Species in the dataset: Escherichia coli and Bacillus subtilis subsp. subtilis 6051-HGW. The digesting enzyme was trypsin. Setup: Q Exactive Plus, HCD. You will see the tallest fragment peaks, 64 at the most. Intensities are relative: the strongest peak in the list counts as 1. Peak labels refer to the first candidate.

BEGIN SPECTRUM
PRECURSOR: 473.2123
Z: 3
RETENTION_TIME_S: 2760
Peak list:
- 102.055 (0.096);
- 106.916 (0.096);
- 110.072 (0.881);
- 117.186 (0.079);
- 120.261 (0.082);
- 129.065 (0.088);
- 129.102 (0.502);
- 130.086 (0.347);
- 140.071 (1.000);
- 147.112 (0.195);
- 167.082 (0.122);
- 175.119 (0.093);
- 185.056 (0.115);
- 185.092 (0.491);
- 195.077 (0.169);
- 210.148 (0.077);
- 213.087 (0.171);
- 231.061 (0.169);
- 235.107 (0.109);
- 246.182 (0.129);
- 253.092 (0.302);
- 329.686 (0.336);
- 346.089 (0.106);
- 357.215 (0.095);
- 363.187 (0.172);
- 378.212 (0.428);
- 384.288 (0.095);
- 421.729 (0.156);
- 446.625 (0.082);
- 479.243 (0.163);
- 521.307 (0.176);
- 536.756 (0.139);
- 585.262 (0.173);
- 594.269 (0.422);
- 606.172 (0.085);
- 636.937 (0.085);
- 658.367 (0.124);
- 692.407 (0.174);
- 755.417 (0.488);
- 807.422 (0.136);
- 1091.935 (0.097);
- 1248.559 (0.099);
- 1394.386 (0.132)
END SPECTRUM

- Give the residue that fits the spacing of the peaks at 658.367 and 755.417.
  Delta = 97.050; match: proline (P) (residue mass 97.053).

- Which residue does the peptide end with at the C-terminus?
  Lysine (K)

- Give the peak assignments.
  110.072: imm. H
129.102: y1-H2O
185.092: int SP
755.417: y6
378.212: y6++
594.269: y10++
130.086: y1-NH3
329.686: y5++
147.112: y1
521.307: y4
585.262: y10-H2O++
213.087: b2-H2O
231.061: int DD
479.243: y8++
421.729: y7++
536.756: y9++
246.182: y2
658.367: y5
167.082: int SP-H2O
346.089: int DDD
102.055: a1
357.215: y3-NH3

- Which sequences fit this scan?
  ETDDDSPHFQVK
Conf.: very high, 99%

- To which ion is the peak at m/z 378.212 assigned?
  The peak at m/z 378.212 belongs to y6++, i.e. the last 6 residues (PHFQVK), charge 2+.

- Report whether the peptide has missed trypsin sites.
  The peptide contains none.